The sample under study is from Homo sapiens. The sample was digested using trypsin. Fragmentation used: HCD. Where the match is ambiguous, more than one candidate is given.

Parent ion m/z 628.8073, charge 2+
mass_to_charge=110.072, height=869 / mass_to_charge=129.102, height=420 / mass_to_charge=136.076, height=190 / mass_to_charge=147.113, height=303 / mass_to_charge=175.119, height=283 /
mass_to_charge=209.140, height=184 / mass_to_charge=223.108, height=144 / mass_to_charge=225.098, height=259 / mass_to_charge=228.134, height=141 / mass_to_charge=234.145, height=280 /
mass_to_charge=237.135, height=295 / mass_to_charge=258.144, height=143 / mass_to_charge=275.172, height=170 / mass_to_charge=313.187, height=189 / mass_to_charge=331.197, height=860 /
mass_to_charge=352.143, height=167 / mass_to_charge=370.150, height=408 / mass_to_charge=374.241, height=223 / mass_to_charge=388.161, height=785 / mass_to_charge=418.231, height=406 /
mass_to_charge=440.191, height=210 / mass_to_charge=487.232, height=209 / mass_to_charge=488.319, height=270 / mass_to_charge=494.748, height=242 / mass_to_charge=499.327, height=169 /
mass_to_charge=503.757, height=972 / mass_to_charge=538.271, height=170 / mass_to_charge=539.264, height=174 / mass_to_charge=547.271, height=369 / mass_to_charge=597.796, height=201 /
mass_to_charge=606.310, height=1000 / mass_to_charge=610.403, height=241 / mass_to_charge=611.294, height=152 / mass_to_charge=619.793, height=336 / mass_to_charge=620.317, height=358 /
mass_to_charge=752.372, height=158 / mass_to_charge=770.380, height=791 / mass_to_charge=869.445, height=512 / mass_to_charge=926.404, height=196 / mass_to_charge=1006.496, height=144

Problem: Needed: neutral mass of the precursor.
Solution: Subtract 1.00728 from the m/z and multiply the result by 2: 1255.600 Da.

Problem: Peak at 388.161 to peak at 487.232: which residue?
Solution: Gap of 99.071 observed, consistent with residue mass 99.068 for valine (V).

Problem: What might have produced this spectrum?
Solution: YSHVSQHSPSK, 99%

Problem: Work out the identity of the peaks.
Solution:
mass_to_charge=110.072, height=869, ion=imm H / mass_to_charge=129.102, height=420, ion=y1-H2O / mass_to_charge=136.076, height=190, ion=imm Y / mass_to_charge=147.113, height=303, ion=y1 / mass_to_charge=175.119, height=283, ion=none /
mass_to_charge=209.140, height=184, ion=internal HV-CO / mass_to_charge=223.108, height=144, ion=a2 / mass_to_charge=225.098, height=259, ion=internal SH / mass_to_charge=228.134, height=141, ion=none / mass_to_charge=234.145, height=280, ion=y2 /
mass_to_charge=237.135, height=295, ion=internal HV / mass_to_charge=258.144, height=143, ion=none / mass_to_charge=275.172, height=170, ion=none / mass_to_charge=313.187, height=189, ion=y3-H2O / mass_to_charge=331.197, height=860, ion=y3 /
mass_to_charge=352.143, height=167, ion=none / mass_to_charge=370.150, height=408, ion=b3-H2O / mass_to_charge=374.241, height=223, ion=none / mass_to_charge=388.161, height=785, ion=b3 / mass_to_charge=418.231, height=406, ion=y4 /
mass_to_charge=440.191, height=210, ion=internal SQHS / mass_to_charge=487.232, height=209, ion=b4 / mass_to_charge=488.319, height=270, ion=none / mass_to_charge=494.748, height=242, ion=y9-H2O++ / mass_to_charge=499.327, height=169, ion=none /
mass_to_charge=503.757, height=972, ion=y9++ / mass_to_charge=538.271, height=170, ion=none / mass_to_charge=539.264, height=174, ion=none / mass_to_charge=547.271, height=369, ion=y10++ / mass_to_charge=597.796, height=201, ion=none /
mass_to_charge=606.310, height=1000, ion=none / mass_to_charge=610.403, height=241, ion=none / mass_to_charge=611.294, height=152, ion=none / mass_to_charge=619.793, height=336, ion=parent-H2O++ / mass_to_charge=620.317, height=358, ion=none /
mass_to_charge=752.372, height=158, ion=y7-H2O / mass_to_charge=770.380, height=791, ion=y7 / mass_to_charge=869.445, height=512, ion=y8 / mass_to_charge=926.404, height=196, ion=b8 / mass_to_charge=1006.496, height=144, ion=y9

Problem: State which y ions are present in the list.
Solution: y1, y2, y3, y4, y7, y8, y9 and y10.

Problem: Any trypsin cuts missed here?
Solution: Count: 0.